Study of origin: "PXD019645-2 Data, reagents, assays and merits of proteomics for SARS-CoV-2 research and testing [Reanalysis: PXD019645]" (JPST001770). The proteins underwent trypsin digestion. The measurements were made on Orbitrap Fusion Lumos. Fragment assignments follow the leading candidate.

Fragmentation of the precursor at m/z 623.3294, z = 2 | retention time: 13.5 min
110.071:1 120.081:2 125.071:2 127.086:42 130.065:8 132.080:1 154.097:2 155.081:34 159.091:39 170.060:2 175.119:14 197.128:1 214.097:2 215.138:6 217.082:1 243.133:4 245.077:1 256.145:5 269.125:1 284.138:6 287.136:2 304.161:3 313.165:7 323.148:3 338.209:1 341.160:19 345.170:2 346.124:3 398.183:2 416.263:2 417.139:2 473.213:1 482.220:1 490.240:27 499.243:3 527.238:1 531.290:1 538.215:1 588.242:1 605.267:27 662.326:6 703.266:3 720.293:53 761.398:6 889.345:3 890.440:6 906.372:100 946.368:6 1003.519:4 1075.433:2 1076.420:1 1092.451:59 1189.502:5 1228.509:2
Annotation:
  175.119 y1 +R
  416.263 y3 +QL
  531.290 y4 +D
  662.326 y5 +M
  761.398 y6 +V
  890.440 y7 +E
  1003.519 y8 +L
  243.133 b2 +EL
  338.209 b3-H2O
  215.138 a2
Top candidate: ELLEVMDQLR [90%]
Monoisotopic mass: 1244.6435 Da
Intensity explained: 9%
Backbone bonds with an ion: 7 of 9